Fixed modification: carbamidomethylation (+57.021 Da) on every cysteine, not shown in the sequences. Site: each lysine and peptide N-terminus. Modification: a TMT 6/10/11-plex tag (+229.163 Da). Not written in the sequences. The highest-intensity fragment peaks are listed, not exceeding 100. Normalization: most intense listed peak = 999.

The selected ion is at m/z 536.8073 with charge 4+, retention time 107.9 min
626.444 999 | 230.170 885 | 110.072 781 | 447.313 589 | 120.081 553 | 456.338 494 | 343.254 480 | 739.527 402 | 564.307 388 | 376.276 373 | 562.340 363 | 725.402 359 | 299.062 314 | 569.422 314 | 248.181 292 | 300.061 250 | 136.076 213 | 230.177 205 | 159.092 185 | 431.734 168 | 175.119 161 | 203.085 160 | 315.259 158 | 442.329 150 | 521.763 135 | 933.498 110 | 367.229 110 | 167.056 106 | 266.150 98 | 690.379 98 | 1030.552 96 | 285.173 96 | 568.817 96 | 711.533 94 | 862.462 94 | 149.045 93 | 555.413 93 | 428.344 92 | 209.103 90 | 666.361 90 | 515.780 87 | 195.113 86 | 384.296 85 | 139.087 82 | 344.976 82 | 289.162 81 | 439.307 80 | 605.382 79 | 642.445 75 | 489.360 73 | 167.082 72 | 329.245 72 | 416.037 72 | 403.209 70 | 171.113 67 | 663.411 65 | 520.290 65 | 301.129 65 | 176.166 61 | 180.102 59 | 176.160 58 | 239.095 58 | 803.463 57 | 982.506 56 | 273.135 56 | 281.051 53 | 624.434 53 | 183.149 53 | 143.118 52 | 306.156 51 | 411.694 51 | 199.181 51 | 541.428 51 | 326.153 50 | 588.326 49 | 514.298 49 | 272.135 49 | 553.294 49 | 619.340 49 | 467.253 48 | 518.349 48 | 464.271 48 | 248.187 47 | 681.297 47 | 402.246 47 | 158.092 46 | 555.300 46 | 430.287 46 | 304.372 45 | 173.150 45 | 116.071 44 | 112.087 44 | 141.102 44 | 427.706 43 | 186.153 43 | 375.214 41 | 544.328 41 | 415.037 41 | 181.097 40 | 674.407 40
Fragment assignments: 376.276 [y1 +K] | 447.313 [y2 +A] | 562.340 [y3 +D] | 725.402 [y4 +Y] | 862.462 [y5 +H] | 431.734 [y5++] | 933.498 [y6 +A] | 467.253 [y6++] | 1030.552 [y7 +P] | 515.780 [y7++] | 564.307 [y8++ +P] | 343.254 [b1 +L] | 456.338 [b2 +I] | 569.422 [b3 +L] | 626.444 [b4 +G] | 739.527 [b5 +L] | 430.287 [y2-NH3] | 544.328 [y3-H2O] | 555.300 [y8-H2O++] | 315.259 [a1] | 428.344 [a2] | 541.428 [a3] | 711.533 [a5] | 143.118 [internal LG-CO] | 171.113 [internal LG] | 195.113 [internal PP] | 209.103 [internal AH] | 266.150 [internal PPA] | 273.135 [internal HY-CO] | 301.129 [internal HY] | 306.156 [internal PAH] | 403.209 [internal PPAH] | 681.297 [internal PPAHYD] | 110.072 [immonium H] | 136.076 [immonium Y] | 230.170 [whole tag]
Suggested sequence: LILGLMM[Oxidation]PPAHYDAK
Assignment confidence: 0.55
Could also be: LILGLM[Oxidation]MPPAHYDAK - 0.45
From protein: Annexin A6 (ANXA6, P08133) | Position in protein: 428-442 | Protein's organism: Homo sapiens

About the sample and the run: The sample under study is from Homo sapiens. The sample: run type: fraction series; material: cells; fraction: 8. The digestion used trypsin. The mass spectrometer used was Q Exactive HF, with HCD as the fragmentation method.